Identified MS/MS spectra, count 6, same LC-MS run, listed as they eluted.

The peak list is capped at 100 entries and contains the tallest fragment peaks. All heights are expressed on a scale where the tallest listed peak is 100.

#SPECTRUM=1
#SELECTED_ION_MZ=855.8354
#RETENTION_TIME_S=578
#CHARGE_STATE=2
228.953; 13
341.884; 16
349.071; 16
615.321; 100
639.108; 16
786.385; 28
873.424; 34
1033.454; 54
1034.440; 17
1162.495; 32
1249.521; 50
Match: DDSGSSEC(cam)SGNPNQTR
Conf.: 90%
Next best: none in contention
Formula: C62H99N23O32S | Bonds covered: 6 of 15 | Protein: UDP-glucose 4,6-dehydratase (LOC104226119, A0A1U7W8H4) | Stretches of unproven order: D1-S5, G10-N11, P12-R16
Peak identities: 615.32 -> y5; 786.39 -> y7 +GN; 873.42 -> y8 +S; 1033.45 -> y9 +C(cam); 1162.50 -> y10 +E; 1249.52 -> y11 +S

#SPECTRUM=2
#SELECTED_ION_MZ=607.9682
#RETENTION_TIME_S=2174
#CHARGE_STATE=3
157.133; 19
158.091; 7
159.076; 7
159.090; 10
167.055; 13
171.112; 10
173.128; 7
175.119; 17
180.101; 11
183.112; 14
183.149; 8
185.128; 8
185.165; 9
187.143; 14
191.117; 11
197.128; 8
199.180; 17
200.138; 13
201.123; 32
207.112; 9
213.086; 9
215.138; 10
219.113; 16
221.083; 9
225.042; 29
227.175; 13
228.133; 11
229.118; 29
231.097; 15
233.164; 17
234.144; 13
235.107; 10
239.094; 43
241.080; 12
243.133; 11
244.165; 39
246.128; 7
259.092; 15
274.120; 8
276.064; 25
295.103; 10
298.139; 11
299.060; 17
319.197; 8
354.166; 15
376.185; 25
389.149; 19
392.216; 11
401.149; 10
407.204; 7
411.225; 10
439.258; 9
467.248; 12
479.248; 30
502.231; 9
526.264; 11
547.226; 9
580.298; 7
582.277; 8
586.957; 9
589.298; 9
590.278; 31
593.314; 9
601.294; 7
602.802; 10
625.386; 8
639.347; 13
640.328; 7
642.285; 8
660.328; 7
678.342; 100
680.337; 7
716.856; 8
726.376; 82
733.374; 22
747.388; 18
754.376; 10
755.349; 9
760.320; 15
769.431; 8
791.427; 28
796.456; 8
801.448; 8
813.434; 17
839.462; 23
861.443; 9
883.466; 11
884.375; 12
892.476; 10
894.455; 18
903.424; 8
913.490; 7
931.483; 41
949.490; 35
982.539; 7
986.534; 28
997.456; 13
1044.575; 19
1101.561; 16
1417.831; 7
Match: EELIDC(cam)LGTIAQSGTSK
Conf.: 99%
Next best: none in contention
Formula: C75H128N20O30S | Bonds covered: 9 of 16 | Stretches of unproven order: L3-C6, A11-Q12, G14-T15, S16-K17
Peak identities: 234.14 -> y2 +SK; 392.22 -> y4 +GT; 479.25 -> y5 +S; 678.34 -> y7 +AQ; 791.43 -> y8 +I; 892.48 -> y9 +T; 949.49 -> y10 +G; 259.09 -> b2 +EE; 760.32 -> b6; 589.30 -> y6-H2O; 590.28 -> y6-NH3; 660.33 -> y7-H2O; 931.48 -> y10-H2O; 1044.58 -> y11-H2O; 602.80 -> y12-H2O^2+; 716.86 -> y14-H2O^2+; 241.08 -> b2-H2O; 354.17 -> b3-H2O; 467.25 -> b4-H2O; 582.28 -> b5-H2O; 231.10 -> a2; 389.15 -> int IDC(cam); 502.23 -> int LIDC(cam)

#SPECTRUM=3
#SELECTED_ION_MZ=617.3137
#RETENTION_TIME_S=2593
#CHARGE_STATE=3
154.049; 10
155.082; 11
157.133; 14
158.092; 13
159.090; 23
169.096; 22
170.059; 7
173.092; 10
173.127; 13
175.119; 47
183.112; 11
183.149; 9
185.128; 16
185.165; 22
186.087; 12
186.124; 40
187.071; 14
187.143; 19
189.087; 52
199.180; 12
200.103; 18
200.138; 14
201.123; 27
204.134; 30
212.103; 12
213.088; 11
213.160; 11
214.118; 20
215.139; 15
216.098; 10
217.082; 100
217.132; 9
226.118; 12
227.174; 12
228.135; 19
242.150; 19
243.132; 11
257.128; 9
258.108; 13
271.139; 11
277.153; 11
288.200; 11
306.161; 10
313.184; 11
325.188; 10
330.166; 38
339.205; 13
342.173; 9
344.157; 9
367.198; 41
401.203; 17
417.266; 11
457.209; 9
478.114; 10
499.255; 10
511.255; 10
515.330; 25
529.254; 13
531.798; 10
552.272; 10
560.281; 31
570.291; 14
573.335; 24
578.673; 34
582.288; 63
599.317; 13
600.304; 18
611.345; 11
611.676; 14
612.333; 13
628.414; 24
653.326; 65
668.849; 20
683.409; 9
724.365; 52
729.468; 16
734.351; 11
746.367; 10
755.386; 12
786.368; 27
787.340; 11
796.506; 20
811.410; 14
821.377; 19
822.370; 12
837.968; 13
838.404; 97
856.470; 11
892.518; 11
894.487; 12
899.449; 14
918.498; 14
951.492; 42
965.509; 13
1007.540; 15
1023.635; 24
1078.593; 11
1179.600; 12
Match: SELAGAAADLLNAASQYGK
Conf.: 99%
Next best: none in contention
Formula: C79H128N22O29 | Bonds covered: 13 of 18 | Stretches of unproven order: S1-E2, G5-A7, S15-Q16, G18-K19
Peak identities: 204.13 -> y2 +GK; 367.20 -> y3 +Y; 582.29 -> y5 +SQ; 653.33 -> y6 +A; 724.37 -> y7 +A; 838.40 -> y8 +N; 951.49 -> y9 +L; 1179.60 -> y11 +DL; 217.08 -> b2 +SE; 330.17 -> b3 +L; 401.20 -> b4 +A; 600.30 -> b7 +GAA; 786.37 -> b9 +AD; 899.45 -> b10 +L; 186.12 -> y2-H2O; 821.38 -> y8-NH3; 511.26 -> b6-H2O; 189.09 -> a2; 200.10 -> int AGA; 214.12 -> int AAA; 242.15 -> int LAG; 258.11 -> int AAD; 271.14 -> int AGAA; 344.16 -> int NAAS

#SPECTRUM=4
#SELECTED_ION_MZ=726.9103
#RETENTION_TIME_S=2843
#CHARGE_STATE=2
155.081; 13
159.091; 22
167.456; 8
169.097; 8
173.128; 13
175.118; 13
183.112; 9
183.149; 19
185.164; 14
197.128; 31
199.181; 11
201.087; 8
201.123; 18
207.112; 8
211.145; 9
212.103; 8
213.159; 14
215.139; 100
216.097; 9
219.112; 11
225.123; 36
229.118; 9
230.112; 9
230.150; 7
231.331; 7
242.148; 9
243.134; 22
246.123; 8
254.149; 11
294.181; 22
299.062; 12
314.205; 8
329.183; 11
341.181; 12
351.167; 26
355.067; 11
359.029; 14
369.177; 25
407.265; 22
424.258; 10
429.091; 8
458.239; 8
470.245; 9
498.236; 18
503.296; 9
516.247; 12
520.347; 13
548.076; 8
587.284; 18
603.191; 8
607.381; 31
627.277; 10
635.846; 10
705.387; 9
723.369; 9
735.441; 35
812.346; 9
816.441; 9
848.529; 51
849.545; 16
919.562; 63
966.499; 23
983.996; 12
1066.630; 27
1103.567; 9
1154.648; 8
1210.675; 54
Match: ELGSFALQSLLFK
Conf.: 99%
Next best: none in contention
Formula: C69H109N15O19 | Bonds covered: 9 of 12 | Protein: Protein TRIGALACTOSYLDIACYLGLYCEROL 4, chloroplastic (LOC107775640, A0A1S3YFK1) | Stretches of unproven order: E1-L2, G3-S4, F12-K13
Peak identities: 294.18 -> y2 +FK; 407.27 -> y3 +L; 520.35 -> y4 +L; 607.38 -> y5 +S; 735.44 -> y6 +Q; 848.53 -> y7 +L; 919.56 -> y8 +A; 1066.63 -> y9 +F; 1210.68 -> y11 +GS; 243.13 -> b2 +EL; 225.12 -> b2-H2O; 369.18 -> b4-H2O; 516.25 -> b5-H2O; 587.28 -> b6-H2O; 215.14 -> a2; 173.13 -> int SL-CO; 183.11 -> int SL-H2O; 201.12 -> int SL; 216.10 -> int QS; 219.11 -> int FA; 242.15 -> int LQ; 314.21 -> int SLL; 329.18 -> int LQS

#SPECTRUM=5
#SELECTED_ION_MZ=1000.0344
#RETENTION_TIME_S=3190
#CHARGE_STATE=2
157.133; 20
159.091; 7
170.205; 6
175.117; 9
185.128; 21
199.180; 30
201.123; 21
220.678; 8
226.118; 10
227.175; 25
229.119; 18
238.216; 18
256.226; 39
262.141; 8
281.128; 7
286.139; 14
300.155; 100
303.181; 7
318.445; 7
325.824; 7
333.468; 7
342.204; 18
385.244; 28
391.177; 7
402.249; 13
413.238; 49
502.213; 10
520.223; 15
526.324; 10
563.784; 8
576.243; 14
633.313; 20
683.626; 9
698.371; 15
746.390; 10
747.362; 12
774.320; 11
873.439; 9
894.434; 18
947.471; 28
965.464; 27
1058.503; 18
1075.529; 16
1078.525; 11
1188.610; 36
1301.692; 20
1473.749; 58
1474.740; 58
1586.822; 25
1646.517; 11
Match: AIDILGDILQNSLLEEDK
Conf.: 99%
Next best: none in contention
Formula: C87H147N21O32 | Bonds covered: 13 of 17 | Stretches of unproven order: A1-I2, G6-D7, N11-S12, D17-K18
Peak identities: 262.14 -> y2 +DK; 391.18 -> y3 +E; 520.22 -> y4 +E; 633.31 -> y5 +L; 746.39 -> y6 +L; 947.47 -> y8 +NS; 1075.53 -> y9 +Q; 1188.61 -> y10 +L; 1301.69 -> y11 +I; 1473.75 -> y13 +GD; 1586.82 -> y14 +L; 185.13 -> b2 +AI; 300.16 -> b3 +D; 413.24 -> b4 +I; 526.32 -> b5 +L; 698.37 -> b7 +GD; 502.21 -> y4-H2O; 1058.50 -> y9-NH3; 157.13 -> a2; 385.24 -> a4; 199.18 -> int IL-CO; 201.12 -> int SL; 227.18 -> int IL; 229.12 -> int ID; 286.14 -> int LGD; 342.20 -> int IDI; 1474.74 -> y13 isotope

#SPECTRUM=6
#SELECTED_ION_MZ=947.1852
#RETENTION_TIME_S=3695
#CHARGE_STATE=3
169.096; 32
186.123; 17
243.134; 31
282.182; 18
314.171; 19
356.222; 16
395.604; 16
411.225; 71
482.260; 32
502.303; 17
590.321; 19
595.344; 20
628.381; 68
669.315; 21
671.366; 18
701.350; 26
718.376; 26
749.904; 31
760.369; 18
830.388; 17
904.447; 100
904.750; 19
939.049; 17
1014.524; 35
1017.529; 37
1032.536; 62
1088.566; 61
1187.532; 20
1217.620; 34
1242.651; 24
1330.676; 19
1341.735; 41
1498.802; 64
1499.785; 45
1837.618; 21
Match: LGFLASGTDVAPIVPALEAIWQNSLEK
Conf.: 90%
Next best: none in contention
Formula: C131H207N31O39 | Bonds covered: 11 of 26 | Stretches of unproven order: L1-A5, S6-A11, P12-I13, P15-A16, N23-K27
Peak identities: 590.32 -> y5; 718.38 -> y6 +Q; 904.45 -> y7 +W; 1017.53 -> y8 +I; 1088.57 -> y9 +A; 1217.62 -> y10 +E; 1330.68 -> y11 +L; 1498.80 -> y13 +PA; 749.90 -> y13^2+; 502.30 -> b5; 1032.54 -> b11; 1242.65 -> b13 +PI; 1341.74 -> b14 +V; 701.35 -> y6-NH3; 1014.52 -> b11-H2O; 169.10 -> int AP; 243.13 -> int LE; 282.18 -> int API; 314.17 -> int ALE; 411.23 -> int PALE; 482.26 -> int PALEA; 595.34 -> int PALEAI

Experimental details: The sample under study is from Nicotiana benthamiana. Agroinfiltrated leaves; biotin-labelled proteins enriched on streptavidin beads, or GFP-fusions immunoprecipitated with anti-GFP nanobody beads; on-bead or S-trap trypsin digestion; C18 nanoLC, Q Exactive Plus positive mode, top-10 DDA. Sample conditions: material: leaf; treatment: biotin labelling; time: 30 min; extract: streptavidin enrichment of biotinylated proteins. Protease used: trypsin. Acquired with HCD fragmentation.